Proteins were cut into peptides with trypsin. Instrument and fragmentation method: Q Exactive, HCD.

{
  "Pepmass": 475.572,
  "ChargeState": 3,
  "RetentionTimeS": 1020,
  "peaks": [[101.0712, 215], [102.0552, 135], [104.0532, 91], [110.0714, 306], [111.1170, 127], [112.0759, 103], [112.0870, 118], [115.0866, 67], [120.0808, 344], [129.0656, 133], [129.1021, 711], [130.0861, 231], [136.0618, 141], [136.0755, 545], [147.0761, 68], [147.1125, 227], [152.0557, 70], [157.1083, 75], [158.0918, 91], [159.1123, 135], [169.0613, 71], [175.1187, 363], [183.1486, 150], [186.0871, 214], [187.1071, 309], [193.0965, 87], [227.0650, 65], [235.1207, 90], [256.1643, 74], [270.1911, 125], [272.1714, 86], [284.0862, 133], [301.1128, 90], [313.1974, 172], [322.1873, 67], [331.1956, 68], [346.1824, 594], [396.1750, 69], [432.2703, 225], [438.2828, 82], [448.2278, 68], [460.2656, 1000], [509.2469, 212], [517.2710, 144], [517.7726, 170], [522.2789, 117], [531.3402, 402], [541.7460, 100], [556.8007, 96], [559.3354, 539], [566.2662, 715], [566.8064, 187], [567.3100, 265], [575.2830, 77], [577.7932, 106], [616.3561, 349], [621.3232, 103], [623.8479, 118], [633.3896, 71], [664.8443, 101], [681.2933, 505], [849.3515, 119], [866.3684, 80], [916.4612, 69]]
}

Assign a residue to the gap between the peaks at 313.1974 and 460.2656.
With a residue mass of 147.0684, phenylalanine (F) matches the gap of 147.0682.

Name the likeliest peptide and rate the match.
#1 RGVFVGQDGYGNR	99%

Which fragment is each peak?
y1 at 175.1187, y3 at 346.1824, y4 at 509.2469, y5 at 566.2662, y6 at 681.2933, y8 at 866.3684, b3 at 313.1974, b4 at 460.2656, b5 at 559.3354, b6 at 616.3561, b9 at 916.4612, y1-H2O at 157.1083, y1-NH3 at 158.0918, y7-H2O++ at 396.1750, y8-NH3 at 849.3515, a4 at 432.2703, a5 at 531.3402, int. GQ at 186.0871, int. GQD at 301.1128, imm(Q) at 101.0712, imm(R-NH3) at 112.0870, imm(F) at 120.0808, imm(Y) at 136.0755

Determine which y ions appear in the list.
y1, y3, y4, y5, y6 and y8.

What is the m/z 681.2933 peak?
At m/z 681.2933 the ion is y6, which denotes the last 6 residues (DGYGNR), charge 1+.

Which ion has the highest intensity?
The peak at m/z 460.2656 comes from b4, that is, the first 4 residues (RGVF), charge 1+.